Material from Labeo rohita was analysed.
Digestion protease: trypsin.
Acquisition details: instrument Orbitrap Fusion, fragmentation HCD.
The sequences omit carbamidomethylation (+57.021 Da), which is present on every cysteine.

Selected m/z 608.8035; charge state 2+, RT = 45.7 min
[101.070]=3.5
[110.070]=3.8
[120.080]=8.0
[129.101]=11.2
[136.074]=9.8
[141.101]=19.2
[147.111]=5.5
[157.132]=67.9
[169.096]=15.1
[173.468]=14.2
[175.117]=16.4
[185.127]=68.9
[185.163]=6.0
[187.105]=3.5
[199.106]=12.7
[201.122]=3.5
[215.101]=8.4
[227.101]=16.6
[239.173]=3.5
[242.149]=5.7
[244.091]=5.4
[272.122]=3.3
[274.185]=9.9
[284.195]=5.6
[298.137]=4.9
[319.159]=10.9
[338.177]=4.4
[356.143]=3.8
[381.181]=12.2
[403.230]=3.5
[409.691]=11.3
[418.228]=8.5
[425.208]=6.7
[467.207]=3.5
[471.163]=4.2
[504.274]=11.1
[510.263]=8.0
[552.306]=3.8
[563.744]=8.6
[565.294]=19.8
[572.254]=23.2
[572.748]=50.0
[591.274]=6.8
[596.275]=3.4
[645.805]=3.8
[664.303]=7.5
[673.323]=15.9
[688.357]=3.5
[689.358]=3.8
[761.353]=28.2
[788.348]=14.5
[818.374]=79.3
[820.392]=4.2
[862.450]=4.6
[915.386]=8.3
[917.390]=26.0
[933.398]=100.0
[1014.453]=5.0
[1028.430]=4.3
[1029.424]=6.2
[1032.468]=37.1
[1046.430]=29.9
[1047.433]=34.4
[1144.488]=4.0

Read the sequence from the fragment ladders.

From precursor m/z 608.8035 and charge 2+, the neutral mass comes to 1215.592 Da.

y ions: C-terminus first, starting mass water plus a proton (19.018):
y1 175.117: +156.099 = R
y2 274.185: +99.068 = V
y3 403.230: +129.045 = E
y4 504.274: +101.044 = T
y5 664.303: +160.029 = C(+57.02)
y6 761.353: +97.050 = P
y7 818.374: +57.021 = G
y8 933.398: +115.024 = D
y9 1032.468: +99.070 = V
Subtract the last y ion from the whole peptide (MH+): 184.13 = a gap (could be A + L/I, in either order)

With a proton (1.007) as the starting point, the b ladder from the N-terminus reads:
b2 185.127: +184.120 = a gap (could be A + L/I, in either order)
b3 284.195: +99.068 = V

That gives {184.120}VDGPCTEVR; these steps do not settle the rest.

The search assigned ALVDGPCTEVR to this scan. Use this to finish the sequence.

- AL: calculated 184.121, observed 184.120
The whole peptide comes to 1215.592 Da, against 1215.592 measured.

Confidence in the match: almost certain
Peak annotations:
157.132	a2
175.117	y1
185.127	b2
187.105	int. VD-CO
215.101	int. VD
272.122	int. VDG
274.185	y2
284.195	b3
381.181	y6++
403.230	y3
409.691	y7++
467.207	y8++
504.274	y4
664.303	y5
761.353	y6
818.374	y7
915.386	y8-H2O
933.398	y8
1014.453	y9-H2O
1032.468	y9